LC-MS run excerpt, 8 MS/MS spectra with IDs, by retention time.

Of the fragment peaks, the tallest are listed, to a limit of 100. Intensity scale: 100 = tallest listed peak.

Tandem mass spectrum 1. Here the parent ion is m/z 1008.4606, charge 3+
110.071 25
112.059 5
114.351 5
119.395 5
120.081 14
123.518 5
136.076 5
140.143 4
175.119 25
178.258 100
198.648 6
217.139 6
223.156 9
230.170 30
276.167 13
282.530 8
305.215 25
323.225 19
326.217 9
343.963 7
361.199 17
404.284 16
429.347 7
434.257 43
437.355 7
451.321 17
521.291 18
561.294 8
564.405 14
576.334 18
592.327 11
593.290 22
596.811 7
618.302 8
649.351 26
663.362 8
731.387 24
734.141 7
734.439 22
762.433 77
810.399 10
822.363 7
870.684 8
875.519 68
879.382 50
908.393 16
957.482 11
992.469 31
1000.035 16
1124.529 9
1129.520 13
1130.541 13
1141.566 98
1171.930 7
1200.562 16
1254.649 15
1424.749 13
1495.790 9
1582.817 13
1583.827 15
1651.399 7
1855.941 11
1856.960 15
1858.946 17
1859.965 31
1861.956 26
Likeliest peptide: [TMTpro]-VGDSM[Oxidation]SMGNDFDVFAHIGNDTSETR at M+1, highly likely, 95%
Monoisotopic mass: 3021.3405 Da
Bonds covered: 12 of 24
Taxon: Mus musculus
Stretches of unproven order: G2-D3, S6-F14, N19-D20, T21-E23
Ion assignments: 175.12 y1 | 276.17 y2 | 593.29 y5 | 822.36 y7 | 879.38 y8 | 992.47 y9 | 1129.52 y10 | 1200.56 y11 | 404.28 b1 | 576.33 b3 | 663.36 b4 | 810.40 b5 | 110.07 H immonium | 120.08 F immonium | 305.22 whole tag

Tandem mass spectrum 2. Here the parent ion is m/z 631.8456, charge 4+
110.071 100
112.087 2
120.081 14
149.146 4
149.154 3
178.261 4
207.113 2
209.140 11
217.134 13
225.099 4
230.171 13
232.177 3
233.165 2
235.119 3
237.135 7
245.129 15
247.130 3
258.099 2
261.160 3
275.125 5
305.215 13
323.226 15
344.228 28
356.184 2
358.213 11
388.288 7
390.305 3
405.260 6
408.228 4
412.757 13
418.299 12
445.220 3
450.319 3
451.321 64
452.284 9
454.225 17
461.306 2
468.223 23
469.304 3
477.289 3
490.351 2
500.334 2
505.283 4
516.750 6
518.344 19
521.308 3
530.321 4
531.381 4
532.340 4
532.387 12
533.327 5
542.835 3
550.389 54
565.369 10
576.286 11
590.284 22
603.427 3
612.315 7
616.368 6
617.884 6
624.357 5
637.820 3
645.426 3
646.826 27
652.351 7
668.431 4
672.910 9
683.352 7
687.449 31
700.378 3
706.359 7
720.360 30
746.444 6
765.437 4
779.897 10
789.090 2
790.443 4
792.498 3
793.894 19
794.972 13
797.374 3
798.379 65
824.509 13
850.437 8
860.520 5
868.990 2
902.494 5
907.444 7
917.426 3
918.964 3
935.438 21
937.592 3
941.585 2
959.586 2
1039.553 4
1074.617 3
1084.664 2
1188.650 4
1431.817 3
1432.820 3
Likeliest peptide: [TMTpro]-FC[Carbamidomethyl]ADHPFLFFIHHVK[TMTpro] at M+1, almost certain, 99%
Monoisotopic mass: 2522.3542 Da
Bonds covered: 14 of 14
Stretches of unproven order: none
Ion assignments: 451.32 y1 | 550.39 y2 | 687.45 y3 | 344.23 y3++ | 824.51 y4 | 412.76 y4++ | 937.59 y5 | 469.30 y5++ | 1084.66 y6 | 542.84 y6++ | 616.37 y7++ | 672.91 y8++ | 746.44 y9++ | 794.97 y10++ | 530.32 y10+++ | 452.28 b1 | 612.32 b2 | 683.35 b3 | 798.38 b4 | 935.44 b5 | 468.22 b5++ | 516.75 b6++ | 590.28 b7++ | 646.83 b8++ | 720.36 b9++ | 793.89 b10++ | 850.44 b11++ | 918.96 b12++ | 917.43 b5-H2O | 637.82 b8-H2O++ | 907.44 a5 | 209.14 internal-HV-CO | 217.13 internal-PF-CO | 233.17 internal-FL-CO | 235.12 internal-HP | 237.14 internal-HV | 245.13 internal-PF | 247.13 internal-HH-CO | 261.16 internal-FL | 275.13 internal-HH | 358.21 internal-PFL | 408.23 internal-FLF | 505.28 internal-PFLF | 652.35 internal-PFLFF | 765.44 internal-PFLFFI | 110.07 H immonium | 120.08 F immonium | 305.22 whole tag

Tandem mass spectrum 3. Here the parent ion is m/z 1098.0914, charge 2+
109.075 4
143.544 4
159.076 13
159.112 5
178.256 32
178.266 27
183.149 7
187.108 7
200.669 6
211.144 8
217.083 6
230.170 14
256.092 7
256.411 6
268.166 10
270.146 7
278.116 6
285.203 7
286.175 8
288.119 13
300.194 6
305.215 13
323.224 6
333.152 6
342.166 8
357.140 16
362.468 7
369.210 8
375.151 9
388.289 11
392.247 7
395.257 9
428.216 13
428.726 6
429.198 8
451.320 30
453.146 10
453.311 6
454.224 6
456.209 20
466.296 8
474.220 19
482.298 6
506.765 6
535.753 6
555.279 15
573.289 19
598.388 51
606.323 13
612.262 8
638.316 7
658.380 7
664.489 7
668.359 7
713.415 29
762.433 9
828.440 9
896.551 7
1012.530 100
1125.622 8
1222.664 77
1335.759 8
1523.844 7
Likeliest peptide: TGESVVLSSIPLPSDDFK[TMTpro], almost certain, 99%
Monoisotopic mass: 2194.1694 Da
Bonds covered: 13 of 17
Taxon: Mus musculus
Stretches of unproven order: T1-G2, L7-S9, P13-S14
Ion assignments: 451.32 y1 | 598.39 y2 | 713.42 y3 | 828.44 y4 | 1012.53 y6 | 1125.62 y7 | 1222.66 y8 | 1335.76 y9 | 159.08 b2 | 288.12 b3 | 375.15 b4 | 474.22 b5 | 573.29 b6 | 357.14 b4-H2O | 456.21 b5-H2O | 555.28 b6-H2O | 668.36 b7-H2O | 159.11 internal-SV-CO | 183.15 internal-IP-CO | 187.11 internal-SV | 211.14 internal-IP | 217.08 internal-ES | 268.17 internal-SVV-H2O | 286.18 internal-SVV | 300.19 internal-VLS | 305.22 whole tag

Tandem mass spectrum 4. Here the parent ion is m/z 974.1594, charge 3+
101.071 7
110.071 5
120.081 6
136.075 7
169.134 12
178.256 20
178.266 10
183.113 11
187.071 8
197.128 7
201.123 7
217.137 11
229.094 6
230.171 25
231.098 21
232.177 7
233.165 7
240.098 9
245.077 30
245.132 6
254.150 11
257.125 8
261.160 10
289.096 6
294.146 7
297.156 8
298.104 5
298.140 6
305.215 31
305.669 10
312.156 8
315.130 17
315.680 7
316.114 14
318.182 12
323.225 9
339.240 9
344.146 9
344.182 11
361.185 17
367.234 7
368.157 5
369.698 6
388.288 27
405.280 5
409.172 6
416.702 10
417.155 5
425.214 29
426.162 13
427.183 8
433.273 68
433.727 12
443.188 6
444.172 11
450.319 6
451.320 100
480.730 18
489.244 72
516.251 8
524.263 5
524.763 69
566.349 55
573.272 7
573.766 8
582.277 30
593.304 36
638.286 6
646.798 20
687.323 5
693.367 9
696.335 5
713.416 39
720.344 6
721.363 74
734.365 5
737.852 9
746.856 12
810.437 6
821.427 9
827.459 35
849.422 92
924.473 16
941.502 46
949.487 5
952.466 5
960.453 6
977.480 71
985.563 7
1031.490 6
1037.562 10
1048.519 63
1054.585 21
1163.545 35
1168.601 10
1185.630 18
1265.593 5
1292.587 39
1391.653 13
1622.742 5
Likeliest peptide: [TMTpro]-QC[Carbamidomethyl]QQQADEVTEIMLNNFDK[TMTpro] at M+1, almost certain, 99%
Monoisotopic mass: 2918.4399 Da
Bonds covered: 16 of 18
Taxon: Mus musculus
Stretches of unproven order: T10-I12
Ion assignments: 451.32 y1 | 566.35 y2 | 713.42 y3 | 827.46 y4 | 941.50 y5 | 1054.59 y6 | 1185.63 y7 | 433.27 b1 | 593.30 b2 | 721.36 b3 | 849.42 b4 | 977.48 b5 | 1048.52 b6 | 1163.55 b7 | 1292.59 b8 | 1391.65 b9 | 810.44 y4-NH3 | 924.47 y5-NH3 | 1037.56 y6-NH3 | 1168.60 y7-NH3 | 960.45 b5-NH3 | 1031.49 b6-NH3 | 405.28 a1 | 693.37 a3 | 821.43 a4 | 949.49 a5 | 183.11 internal-VT-H2O | 187.07 internal-AD | 201.12 internal-VT | 217.14 internal-IM-CO | 229.09 internal-NN | 231.10 internal-TE | 245.08 internal-DE | 245.13 internal-IM | 257.13 internal-QQ | 289.10 internal-C[Carbamidomethyl]Q | 298.10 internal-ADE-H2O | 315.13 internal-QAD | 316.11 internal-ADE | 344.15 internal-DEV | 344.18 internal-TEI | 417.16 internal-C[Carbamidomethyl]QQ | 443.19 internal-QQAD | 444.17 internal-QADE | 489.24 internal-LNNF | 101.07 Q immonium | 120.08 F immonium | 305.22 whole tag

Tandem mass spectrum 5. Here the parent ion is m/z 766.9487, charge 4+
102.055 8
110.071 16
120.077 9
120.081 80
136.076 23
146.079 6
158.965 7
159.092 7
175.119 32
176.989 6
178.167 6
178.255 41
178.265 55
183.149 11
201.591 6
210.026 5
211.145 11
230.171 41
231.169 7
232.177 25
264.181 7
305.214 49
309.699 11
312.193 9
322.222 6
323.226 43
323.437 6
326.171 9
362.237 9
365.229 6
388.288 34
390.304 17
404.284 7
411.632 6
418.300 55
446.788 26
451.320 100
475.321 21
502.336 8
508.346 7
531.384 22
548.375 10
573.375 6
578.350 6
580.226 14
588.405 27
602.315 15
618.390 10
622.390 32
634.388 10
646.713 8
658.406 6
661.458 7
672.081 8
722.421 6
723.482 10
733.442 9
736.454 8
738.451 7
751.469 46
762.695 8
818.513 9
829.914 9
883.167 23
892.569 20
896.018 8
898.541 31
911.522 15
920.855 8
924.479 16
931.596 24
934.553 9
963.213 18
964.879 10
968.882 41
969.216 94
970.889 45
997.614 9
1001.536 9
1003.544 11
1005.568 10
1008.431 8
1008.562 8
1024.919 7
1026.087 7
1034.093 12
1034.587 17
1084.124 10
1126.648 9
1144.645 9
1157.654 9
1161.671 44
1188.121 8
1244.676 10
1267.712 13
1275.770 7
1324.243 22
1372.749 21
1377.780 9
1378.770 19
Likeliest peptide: [TMTpro]-IIGYFVEAC[Carbamidomethyl]K[TMTpro]LPGDK[TMTpro]WVR at M+1, almost certain, 99%
Monoisotopic mass: 3062.7561 Da
Bonds covered: 10 of 17
Taxon: Mus musculus
Stretches of unproven order: A8-L11, P12-D14, K15-V17
Ion assignments: 175.12 y1 | 892.57 y4 | 446.79 y4++ | 1161.67 y7 | 646.71 y11+++ | 1034.09 y12++ | 418.30 b1 | 531.38 b2 | 588.41 b3 | 751.47 b4 | 898.54 b5 | 997.61 b6 | 1126.65 b7 | 1144.65 y7-NH3 | 390.30 a1 | 102.06 E immonium | 120.08 F immonium | 136.08 Y immonium | 159.09 W immonium | 305.21 whole tag | 1034.59 y12++ 13C

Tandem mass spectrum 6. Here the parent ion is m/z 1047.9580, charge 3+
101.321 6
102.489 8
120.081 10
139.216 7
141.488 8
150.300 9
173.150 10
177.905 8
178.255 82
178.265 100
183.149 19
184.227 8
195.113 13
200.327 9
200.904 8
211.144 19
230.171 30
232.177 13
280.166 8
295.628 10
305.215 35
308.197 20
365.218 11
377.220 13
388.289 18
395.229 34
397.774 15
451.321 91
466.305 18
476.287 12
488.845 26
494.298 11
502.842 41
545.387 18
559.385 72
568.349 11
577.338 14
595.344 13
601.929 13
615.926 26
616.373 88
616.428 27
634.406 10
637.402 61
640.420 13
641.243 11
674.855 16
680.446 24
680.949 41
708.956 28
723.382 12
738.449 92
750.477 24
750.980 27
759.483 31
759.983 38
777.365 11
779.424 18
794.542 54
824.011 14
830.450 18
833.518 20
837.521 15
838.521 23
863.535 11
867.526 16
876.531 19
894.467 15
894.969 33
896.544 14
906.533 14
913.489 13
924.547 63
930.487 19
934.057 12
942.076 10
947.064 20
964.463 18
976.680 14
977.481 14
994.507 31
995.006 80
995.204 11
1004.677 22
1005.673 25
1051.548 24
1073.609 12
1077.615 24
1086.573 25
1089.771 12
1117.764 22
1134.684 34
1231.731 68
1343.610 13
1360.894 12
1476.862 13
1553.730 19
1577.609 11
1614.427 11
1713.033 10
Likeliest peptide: [TMTpro]-GK[TMTpro]PLILEGTFSGTPPISVTWK[TMTpro] at M+1, almost certain, 99%
Monoisotopic mass: 3139.8467 Da
Bonds covered: 15 of 20
Taxon: Mus musculus
Stretches of unproven order: G1-K2, P3-L4, F10-S11, G12-T13, P15-I16
Ion assignments: 451.32 y1 | 637.40 y2 | 738.45 y3 | 837.52 y4 | 924.55 y5 | 1134.68 y7 | 1231.73 y8 | 616.37 y8++ | 794.54 b2 | 397.77 b2++ | 1004.68 b4 | 502.84 b4++ | 1117.76 b5 | 559.39 b5++ | 615.93 b6++ | 680.45 b7++ | 708.96 b8++ | 759.48 b9++ | 876.53 b11++ | 906.53 y5-H2O | 750.48 b9-H2O++ | 824.01 b10-H2O++ | 867.53 b11-H2O++ | 947.06 b13-NH3++ | 976.68 a4 | 1089.77 a5 | 183.15 internal-PL-CO | 195.11 internal-PP | 211.14 internal-PL | 308.20 internal-PPI | 395.23 internal-PPIS | 494.30 internal-PPISV | 595.34 internal-PPISVT | 120.08 F immonium | 305.22 whole tag | 616.43 b6++ 13C | 680.95 b7++ 13C | 750.98 b9-H2O++ 13C | 759.98 b9++ 13C | 838.52 y4 13C | 1005.67 b4 13C

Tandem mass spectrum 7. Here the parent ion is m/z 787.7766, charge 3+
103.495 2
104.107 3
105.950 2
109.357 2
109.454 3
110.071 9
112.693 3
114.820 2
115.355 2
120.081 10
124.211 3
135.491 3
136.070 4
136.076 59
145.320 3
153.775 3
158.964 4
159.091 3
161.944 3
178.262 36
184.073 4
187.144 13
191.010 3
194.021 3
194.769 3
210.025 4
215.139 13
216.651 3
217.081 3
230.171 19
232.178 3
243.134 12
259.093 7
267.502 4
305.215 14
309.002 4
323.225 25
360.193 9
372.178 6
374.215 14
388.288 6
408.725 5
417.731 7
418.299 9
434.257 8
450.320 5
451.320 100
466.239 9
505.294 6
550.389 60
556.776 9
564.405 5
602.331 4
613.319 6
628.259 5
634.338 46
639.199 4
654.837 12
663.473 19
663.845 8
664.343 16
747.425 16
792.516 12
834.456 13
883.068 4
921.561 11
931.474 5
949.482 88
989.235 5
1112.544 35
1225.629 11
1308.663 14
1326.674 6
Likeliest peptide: [TMTpro]-EAEISDYLTIEELVK[TMTpro] at M+1, almost certain, 99%
Monoisotopic mass: 2359.3020 Da
Bonds covered: 14 of 14
Taxon: Mus musculus
Stretches of unproven order: none
Ion assignments: 451.32 y1 | 550.39 y2 | 663.47 y3 | 792.52 y4 | 921.56 y5 | 434.26 b1 | 505.29 b2 | 634.34 b3 | 747.43 b4 | 834.46 b5 | 949.48 b6 | 1112.54 b7 | 1225.63 b8 | 1326.67 b9 | 931.47 b6-H2O | 1308.66 b9-H2O | 187.14 internal-LT-CO | 215.14 internal-LT | 243.13 internal-EI | 259.09 internal-EE | 372.18 internal-IEE | 136.08 Y immonium | 305.22 whole tag

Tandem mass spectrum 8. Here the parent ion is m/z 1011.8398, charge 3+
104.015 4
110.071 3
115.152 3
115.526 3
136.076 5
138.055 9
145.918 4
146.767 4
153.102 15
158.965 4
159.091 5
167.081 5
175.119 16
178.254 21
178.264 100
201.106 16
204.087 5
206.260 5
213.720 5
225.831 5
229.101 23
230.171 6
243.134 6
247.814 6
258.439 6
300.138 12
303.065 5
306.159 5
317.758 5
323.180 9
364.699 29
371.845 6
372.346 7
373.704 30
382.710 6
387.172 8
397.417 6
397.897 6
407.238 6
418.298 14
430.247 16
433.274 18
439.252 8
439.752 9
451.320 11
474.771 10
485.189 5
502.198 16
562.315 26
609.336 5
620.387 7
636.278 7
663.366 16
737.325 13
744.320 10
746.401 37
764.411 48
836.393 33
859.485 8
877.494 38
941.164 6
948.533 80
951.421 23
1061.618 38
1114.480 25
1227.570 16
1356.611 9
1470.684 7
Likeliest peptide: [TMTpro]-GAETTLALPMASDLELYDVTENSMR at M+2, almost certain, 99%
Monoisotopic mass: 3030.4850 Da
Bonds covered: 16 of 24
Taxon: Mus musculus
Stretches of unproven order: G1-A2, P9-L14, E21-S23
Ion assignments: 175.12 y1 | 306.16 y2 | 636.28 y5 | 737.33 y6 | 836.39 y7 | 951.42 y8 | 1114.48 y9 | 1227.57 y10 | 1356.61 y11 | 433.27 b2 | 562.32 b3 | 663.37 b4 | 764.41 b5 | 877.49 b6 | 948.53 b7 | 1061.62 b8 | 746.40 b5-H2O | 859.49 b6-H2O | 201.11 internal-PM-CO | 229.10 internal-PM | 243.13 internal-LE | 300.14 internal-PMA | 387.17 internal-PMAS | 502.20 internal-PMASD | 136.08 Y immonium

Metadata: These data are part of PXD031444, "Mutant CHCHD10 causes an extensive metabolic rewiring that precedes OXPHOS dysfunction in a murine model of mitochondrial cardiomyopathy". The analysed material came from Mus musculus. The sample: material: heart. Proteins were cut into peptides with trypsin. Spectra from Orbitrap Fusion Lumos, fragmentation method HCD.